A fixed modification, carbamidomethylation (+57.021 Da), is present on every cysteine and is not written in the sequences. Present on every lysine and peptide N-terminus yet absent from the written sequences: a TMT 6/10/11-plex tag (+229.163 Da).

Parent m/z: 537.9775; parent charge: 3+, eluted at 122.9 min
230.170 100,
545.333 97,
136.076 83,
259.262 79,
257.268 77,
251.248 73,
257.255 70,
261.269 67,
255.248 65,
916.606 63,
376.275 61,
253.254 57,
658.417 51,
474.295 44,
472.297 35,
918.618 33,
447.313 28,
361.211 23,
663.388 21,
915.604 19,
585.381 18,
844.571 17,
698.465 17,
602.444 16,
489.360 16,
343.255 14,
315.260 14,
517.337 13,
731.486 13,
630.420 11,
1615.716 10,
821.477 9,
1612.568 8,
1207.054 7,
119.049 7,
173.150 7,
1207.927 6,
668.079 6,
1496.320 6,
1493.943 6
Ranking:
* MLALYQSEAK	firm
Mods: only the fixed ones | Mass error: -0.1 ppm | Intensity explained: 40% | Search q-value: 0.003 | Protein's organism: Mytilus galloprovincialis | Neutral mass: 1610.911 Da | Stretches of unproven order: S7-E8
Annotation:
230.170 100 intact tag,
545.333 97 b(3),
136.076 83 immonium Y,
259.262 79 ?,
257.268 77 ?,
251.248 73 ?,
257.255 70 ?,
261.269 67 ?,
255.248 65 ?,
916.606 63 ?,
376.275 61 y(1),
253.254 57 ?,
658.417 51 b(4),
474.295 44 b(2),
472.297 35 ?,
918.618 33 ?,
447.313 28 y(2),
361.211 23 b(1),
663.388 21 y(4),
915.604 19 ?,
585.381 18 ?,
844.571 17 ?,
698.465 17 ?,
602.444 16 ?,
489.360 16 ?,
343.255 14 ?,
315.260 14 ?,
517.337 13 a(3),
731.486 13 ?,
630.420 11 a(4),
1615.716 10 ?,
821.477 9 b(5),
1612.568 8 ?,
1207.054 7 ?,
119.049 7 ?,
173.150 7 ?,
1207.927 6 ?,
668.079 6 ?,
1496.320 6 ?,
1493.943 6 ?

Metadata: This one is from Mytilus galloprovincialis. Conditions of this sample: material: oocytes; multiplexed conditions: seawater control, DMSO 1.5 M, ethylene glycol 1.5 M, each cryoprotectant with flash freezing or monitored slow freezing; fraction: 6. The proteins were cleaved with trypsin. Spectrometer: LTQ Orbitrap Elite.